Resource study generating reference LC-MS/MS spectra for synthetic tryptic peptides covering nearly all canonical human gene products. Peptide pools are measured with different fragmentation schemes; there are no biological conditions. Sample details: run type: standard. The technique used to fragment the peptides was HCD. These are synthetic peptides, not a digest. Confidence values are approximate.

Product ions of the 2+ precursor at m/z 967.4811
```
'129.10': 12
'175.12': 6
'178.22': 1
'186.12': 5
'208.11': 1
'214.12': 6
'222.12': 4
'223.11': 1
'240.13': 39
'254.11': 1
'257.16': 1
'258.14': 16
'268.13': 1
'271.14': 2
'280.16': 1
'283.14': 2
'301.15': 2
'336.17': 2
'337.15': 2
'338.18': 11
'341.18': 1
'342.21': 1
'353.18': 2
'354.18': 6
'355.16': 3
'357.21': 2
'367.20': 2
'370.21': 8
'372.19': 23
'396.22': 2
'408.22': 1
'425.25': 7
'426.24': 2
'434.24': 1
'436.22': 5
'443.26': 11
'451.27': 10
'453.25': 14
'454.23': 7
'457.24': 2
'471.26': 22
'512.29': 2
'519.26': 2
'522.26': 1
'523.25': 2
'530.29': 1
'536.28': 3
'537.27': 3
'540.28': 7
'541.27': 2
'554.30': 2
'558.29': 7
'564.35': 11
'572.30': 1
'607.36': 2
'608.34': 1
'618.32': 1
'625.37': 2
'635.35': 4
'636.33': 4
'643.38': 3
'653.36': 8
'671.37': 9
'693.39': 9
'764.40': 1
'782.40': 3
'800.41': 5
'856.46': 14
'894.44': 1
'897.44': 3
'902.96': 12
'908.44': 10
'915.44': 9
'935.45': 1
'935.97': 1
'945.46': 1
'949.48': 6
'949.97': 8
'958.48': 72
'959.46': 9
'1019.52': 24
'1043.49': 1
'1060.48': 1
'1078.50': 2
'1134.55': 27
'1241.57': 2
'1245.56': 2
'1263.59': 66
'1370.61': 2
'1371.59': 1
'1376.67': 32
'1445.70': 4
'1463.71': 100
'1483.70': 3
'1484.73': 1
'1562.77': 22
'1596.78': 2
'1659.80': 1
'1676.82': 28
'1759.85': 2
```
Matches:
  EKNVSIEDYYELLYR (99%)
Modifications: none
Elemental formula: C88H132N20O29
Monoisotopic mass: 1932.9469 Da
Cleavages seen: 14 of 14
Neutral mass: 1932.948 Da
Order not shown by the fragments: none
Fragment assignments:
| m/z | ion |
|---|---|
| 175.12 | y1 |
| 186.12 | internal-NV-CO |
| 214.12 | internal-NV |
| 240.13 | b2-H2O |
| 258.14 | b2 |
| 283.14 | internal-NVS-H2O |
| 301.15 | internal-NVS |
| 338.18 | y2 |
| 342.21 | internal-KNV |
| 354.18 | b3-H2O |
| 355.16 | b3-NH3 |
| 372.19 | b3 |
| 434.24 | y3-NH3 |
| 443.26 | a4 |
| 451.27 | y3 |
| 453.25 | b4-H2O |
| 454.23 | b4-NH3 |
| 471.26 | b4 |
| 530.29 | a5 |
| 540.28 | b5-H2O |
| 541.27 | b5-NH3 |
| 558.29 | b5 |
| 564.35 | y4 |
| 643.38 | a6 |
| 653.36 | b6-H2O |
| 671.37 | b6 |
| 693.39 | y5 |
| 782.40 | b7-H2O |
| 800.41 | b7 |
| 856.46 | y6 |
| 894.44 | y14-NH3++ |
| 897.44 | b8-H2O |
| 902.96 | y14++ |
| 915.44 | b8 |
| 958.48 | precursor-H2O++ |
| 1019.52 | y7 |
| 1078.50 | b9 |
| 1134.55 | y8 |
| 1241.57 | b10 |
| 1263.59 | y9 |
| 1370.61 | b11 |
| 1376.67 | y10 |
| 1445.70 | y11-H2O |
| 1463.71 | y11 |
| 1483.70 | b12 |
| 1562.77 | y12 |
| 1596.78 | b13 |
| 1659.80 | y13-NH3 |
| 1676.82 | y13 |
| 1759.85 | b14 |